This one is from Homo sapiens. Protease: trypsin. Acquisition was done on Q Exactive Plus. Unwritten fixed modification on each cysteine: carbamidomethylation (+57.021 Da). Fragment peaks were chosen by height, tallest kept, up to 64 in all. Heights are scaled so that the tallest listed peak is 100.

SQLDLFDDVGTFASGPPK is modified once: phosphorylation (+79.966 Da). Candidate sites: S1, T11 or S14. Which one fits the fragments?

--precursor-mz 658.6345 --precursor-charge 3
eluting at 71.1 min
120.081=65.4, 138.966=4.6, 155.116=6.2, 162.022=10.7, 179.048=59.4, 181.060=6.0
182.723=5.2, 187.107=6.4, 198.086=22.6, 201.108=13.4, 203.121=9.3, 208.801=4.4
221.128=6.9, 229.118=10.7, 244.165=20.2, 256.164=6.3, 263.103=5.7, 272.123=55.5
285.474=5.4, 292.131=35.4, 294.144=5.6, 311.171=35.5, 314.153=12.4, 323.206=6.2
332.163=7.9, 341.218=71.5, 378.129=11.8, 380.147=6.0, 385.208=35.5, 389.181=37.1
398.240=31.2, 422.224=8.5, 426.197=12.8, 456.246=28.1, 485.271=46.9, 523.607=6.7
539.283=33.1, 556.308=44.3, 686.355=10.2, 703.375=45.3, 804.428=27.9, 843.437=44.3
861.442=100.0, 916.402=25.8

The ions y8 at 804.428 and y9 at 861.442 fit S1 and not T11. On the basis of y5 at 485.271, y7 at 703.375 and y9 at 861.442, the site that fits is S1, not S14. S1 is the site: S[Phospho]QLDLFDDVGTFASGPPK.

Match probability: 99%
Annotated peaks: 861.44 (y9); 341.22 (y3); 120.08 (immonium F); 272.12 (int(DVG)); 485.27 (y5); 703.38 (y7); 843.44 (y9-H2O); 556.31 (y6); 311.17 (b3-H3PO4); 539.28 (b5-H3PO4); 398.24 (y4); 804.43 (y8); 916.40 (b8-H3PO4); 198.09 (b2-H3PO4); 244.17 (y2); 426.20 (b4-H3PO4); 378.13 (int(FDD)); 229.12 (int(LD)); 686.36 (b6-H3PO4); 422.22 (y9-H2O^2); 323.21 (y3-H2O); 263.10 (int(FD))